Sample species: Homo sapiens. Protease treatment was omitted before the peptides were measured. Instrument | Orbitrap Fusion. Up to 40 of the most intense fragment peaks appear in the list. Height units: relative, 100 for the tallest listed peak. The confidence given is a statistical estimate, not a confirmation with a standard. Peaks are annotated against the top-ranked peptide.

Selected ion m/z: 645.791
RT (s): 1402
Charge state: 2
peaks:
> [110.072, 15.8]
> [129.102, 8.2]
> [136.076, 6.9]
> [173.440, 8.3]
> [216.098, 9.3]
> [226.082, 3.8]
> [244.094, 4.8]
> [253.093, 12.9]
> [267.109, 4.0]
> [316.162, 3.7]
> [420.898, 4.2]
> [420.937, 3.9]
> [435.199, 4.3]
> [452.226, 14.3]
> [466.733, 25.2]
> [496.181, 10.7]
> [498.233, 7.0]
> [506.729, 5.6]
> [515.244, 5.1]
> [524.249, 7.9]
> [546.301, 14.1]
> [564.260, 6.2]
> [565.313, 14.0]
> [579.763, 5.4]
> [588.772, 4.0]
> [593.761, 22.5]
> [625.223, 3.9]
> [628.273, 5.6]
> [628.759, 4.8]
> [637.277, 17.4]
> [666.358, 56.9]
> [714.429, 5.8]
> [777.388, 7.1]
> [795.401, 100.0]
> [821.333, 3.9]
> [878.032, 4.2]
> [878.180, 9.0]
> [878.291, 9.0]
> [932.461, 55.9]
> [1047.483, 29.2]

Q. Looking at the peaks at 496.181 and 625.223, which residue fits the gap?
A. A gap of 129.042 fits glutamate (E), residue mass 129.043.

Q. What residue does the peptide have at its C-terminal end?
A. It is tyrosine (Y).

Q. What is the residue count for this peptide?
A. A total of 10 residues.

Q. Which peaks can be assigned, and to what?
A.
795.401  y6
666.358  y5
932.461  y7
1047.483  y8
466.733  y7^2
637.277  precursor-NH3^2
110.072  immonium H
452.226  y3
565.313  y4
253.093  internal-DH
496.181  b4
216.098  a2
524.249  y8^2
777.388  y6-H2O
498.233  b8^2
136.076  immonium Y
579.763  y9-H2O^2
515.244  y8-H2O^2
244.094  b2
435.199  y3-NH3
588.772  y9^2
267.109  internal-HE
625.223  b5
226.082  b2-H2O

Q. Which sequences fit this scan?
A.
1. NEDHETIRNY (very strong)